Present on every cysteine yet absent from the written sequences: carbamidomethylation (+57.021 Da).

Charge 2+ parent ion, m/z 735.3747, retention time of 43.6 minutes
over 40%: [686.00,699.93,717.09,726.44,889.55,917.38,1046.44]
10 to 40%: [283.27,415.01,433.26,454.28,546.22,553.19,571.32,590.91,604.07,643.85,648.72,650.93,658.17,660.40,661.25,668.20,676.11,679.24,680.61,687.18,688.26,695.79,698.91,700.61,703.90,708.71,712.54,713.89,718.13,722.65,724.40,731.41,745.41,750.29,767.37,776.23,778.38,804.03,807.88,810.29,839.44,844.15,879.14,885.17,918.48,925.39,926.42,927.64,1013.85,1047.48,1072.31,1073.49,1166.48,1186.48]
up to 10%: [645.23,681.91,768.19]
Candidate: VPAGVEWANIEER
Conf.: confident, 99%
Modified residues: none | Error: +2.6 ppm | Share of listed intensity explained: 29% | Cleavages seen: 8 of 12 | Protein: XRE family transcriptional regulator (B2M23_19735, A0AAC9W501) | Position in protein: 78-90 | Taxon: Eubacterium limosum | Order taken from the database: P2-V5, E12-R13
Fragment assignments: y12²⁺ at 686.00, y8 at 1046.44, parent-H2O²⁺ at 726.44, y7 at 917.38, y8 isotope at 1047.48, b6 at 553.19, y5 at 660.40, b8 at 810.29, y6 at 731.41, y4 at 546.22, y3 at 433.26, y7 isotope at 918.48, b11 at 1166.48

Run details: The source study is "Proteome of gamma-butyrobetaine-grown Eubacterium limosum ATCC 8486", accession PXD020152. Biological source: Eubacterium limosum. Sample conditions: strain: ATCC 8486; genome: CP019962.1; material: cells; treatment: gamma-butyrobetaine as growth substrate; dose: 50 mM; medium: defined anaerobic low salt medium. Protein digestion was performed with trypsin. The mass spectrometer used for acquisition was Orbitrap Fusion. Fragments were measured at unit resolution, so match them within 0.5 m/z.